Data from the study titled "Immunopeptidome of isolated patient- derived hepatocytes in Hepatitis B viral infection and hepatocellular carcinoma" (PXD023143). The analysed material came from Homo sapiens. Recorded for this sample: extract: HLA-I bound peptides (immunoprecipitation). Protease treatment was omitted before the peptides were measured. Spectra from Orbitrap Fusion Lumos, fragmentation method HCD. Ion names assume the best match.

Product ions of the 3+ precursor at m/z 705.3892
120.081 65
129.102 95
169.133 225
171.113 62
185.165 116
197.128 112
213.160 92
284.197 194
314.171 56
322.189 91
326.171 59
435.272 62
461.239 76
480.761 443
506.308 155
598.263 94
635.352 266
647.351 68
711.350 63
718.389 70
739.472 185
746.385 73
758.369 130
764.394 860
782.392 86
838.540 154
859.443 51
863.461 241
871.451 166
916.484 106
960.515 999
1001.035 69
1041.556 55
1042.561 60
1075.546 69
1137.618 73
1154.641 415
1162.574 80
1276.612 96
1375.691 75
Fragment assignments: 322.19: y(2), 435.27: y(3), 506.31: y(4), 635.35: y(5), 764.39: y(6), 863.46: y(7), 960.52: y(8), 480.76: y(8) 2+, 1075.55: y(9), 1162.57: y(10), 1276.61: y(11), 1375.69: y(12), 859.44: y(15) 2+, 1001.04: y(18) 2+, 171.11: b(2), 284.20: b(3), 739.47: b(7), 838.54: b(8), 1154.64: b(11), 746.39: y(6)-H2O, 1137.62: b(11)-NH3, 169.13: internal PV-CO, 197.13: internal PV, 314.17: internal EAI, 326.17: internal PVE, 120.08: imm. F
Putative peptide: LGILDKVVNSDPVEEAIRF (99%)
Modifications: none
Elemental formula: C95H156N24O30
Precursor error: +1.8 ppm
Intensity explained: 80%
Cleavages seen: 15 of 18
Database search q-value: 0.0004
From protein: Peroxisomal bifunctional enzyme (EHHADH, Q08426)
Position in protein: 166-184
Observed mass: 2113.146 Da
Residues the ladder does not order: D5-V7, R18-F19